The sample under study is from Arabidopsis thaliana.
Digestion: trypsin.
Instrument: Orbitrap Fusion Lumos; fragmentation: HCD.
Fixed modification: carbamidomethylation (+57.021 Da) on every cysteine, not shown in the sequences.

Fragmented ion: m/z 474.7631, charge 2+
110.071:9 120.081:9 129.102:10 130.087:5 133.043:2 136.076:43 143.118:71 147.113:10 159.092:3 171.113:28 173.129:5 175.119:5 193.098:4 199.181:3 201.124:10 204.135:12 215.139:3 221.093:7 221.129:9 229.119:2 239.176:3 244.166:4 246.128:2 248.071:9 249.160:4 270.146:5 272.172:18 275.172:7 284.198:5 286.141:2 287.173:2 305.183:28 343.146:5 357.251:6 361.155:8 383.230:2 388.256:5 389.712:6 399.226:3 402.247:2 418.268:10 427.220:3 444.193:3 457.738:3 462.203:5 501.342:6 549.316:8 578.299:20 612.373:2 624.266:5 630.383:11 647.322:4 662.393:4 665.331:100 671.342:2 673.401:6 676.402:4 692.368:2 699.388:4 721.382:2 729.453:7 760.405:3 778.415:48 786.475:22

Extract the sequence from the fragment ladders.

The precursor at m/z 474.7631 with charge 2+ has a neutral mass of 947.512 Da.

y ions read from the C-terminal end; the starting point is water plus a proton (19.018):
y1 147.113: +128.095 = K
y2 204.135: +57.022 = G
y3 305.183: +101.048 = T
y4 418.268: +113.085 = L/I
y5 578.299: +160.031 = C(+57.02)
y6 665.331: +87.032 = S
y7 778.415: +113.084 = L/I
From the last y ion to the whole peptide (MH+): 170.10 = a gap that could be A + V, or G + L/I

b series, N-terminal residue first, counted from a proton (1.007):
b2 171.113: +170.106 = a gap that could be A + V, or G + L/I
b3 284.198: +113.085 = L/I

Putting the steps together: [170.106]LSCLTGK. This is not a full sequence. I and L are not distinguished.

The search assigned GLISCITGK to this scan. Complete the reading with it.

The gap of 170.106 is GL, calculated 170.106.
Peptide mass: 947.511 Da (calculated).

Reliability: almost certain
Annotated peaks:
m/z 129.102: y1-18
m/z 130.087: y1-17
m/z 133.043: imm. C(cam)
m/z 143.118: a2
m/z 147.113: y1
m/z 171.113: b2
m/z 201.124: y4-17^2
m/z 204.135: y2
m/z 215.139: internal IT
m/z 248.071: internal SC
m/z 284.198: b3
m/z 287.173: y3-18
m/z 305.183: y3
m/z 343.146: internal ISC-18
m/z 361.155: internal ISC
m/z 389.712: y7^2
m/z 418.268: y4
m/z 462.203: internal SCIT
m/z 578.299: y5
m/z 647.322: y6-18
m/z 665.331: y6
m/z 760.405: y7-18
m/z 778.415: y7